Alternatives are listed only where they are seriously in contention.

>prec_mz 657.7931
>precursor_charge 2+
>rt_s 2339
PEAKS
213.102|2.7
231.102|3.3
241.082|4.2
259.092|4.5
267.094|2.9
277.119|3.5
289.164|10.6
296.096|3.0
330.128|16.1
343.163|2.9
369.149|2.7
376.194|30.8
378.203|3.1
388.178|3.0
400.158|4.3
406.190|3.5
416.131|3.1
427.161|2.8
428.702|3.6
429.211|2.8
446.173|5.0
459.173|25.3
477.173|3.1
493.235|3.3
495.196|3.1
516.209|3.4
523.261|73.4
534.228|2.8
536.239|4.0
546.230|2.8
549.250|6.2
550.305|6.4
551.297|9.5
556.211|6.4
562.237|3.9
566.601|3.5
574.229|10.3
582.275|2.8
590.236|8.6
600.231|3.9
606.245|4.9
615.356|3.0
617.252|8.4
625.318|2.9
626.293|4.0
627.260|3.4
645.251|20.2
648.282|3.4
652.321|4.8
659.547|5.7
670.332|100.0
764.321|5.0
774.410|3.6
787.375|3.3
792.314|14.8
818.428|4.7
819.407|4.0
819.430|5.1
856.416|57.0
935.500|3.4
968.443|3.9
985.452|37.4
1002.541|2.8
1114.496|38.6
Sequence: AEEEWFFSNR 0.99
Intensity explained: 71%; From protein: Purine nucleoside phosphorylase (CCNA_00523, A0A0H3C4W1); Residues: 231-240; Residues the ladder does not order: A1-E2, N9-R10
Marked peaks:
241.082 internal EE-H2O
259.092 internal EE
289.164 y2
330.128 b3
376.194 y3
428.702 y6^2
459.173 b4
493.235 y7^2
523.261 y4
617.252 a5
645.251 b5
652.321 y5-H2O
670.332 y5
764.321 a6
792.314 b6
856.416 y6
985.452 y7
1114.496 y8

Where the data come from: This one is from Caulobacter vibrioides NA1000. Sample conditions: strain: NA1000; medium: PYE. The proteins had been digested by trypsin. MS/MS acquired on timsTOF Pro.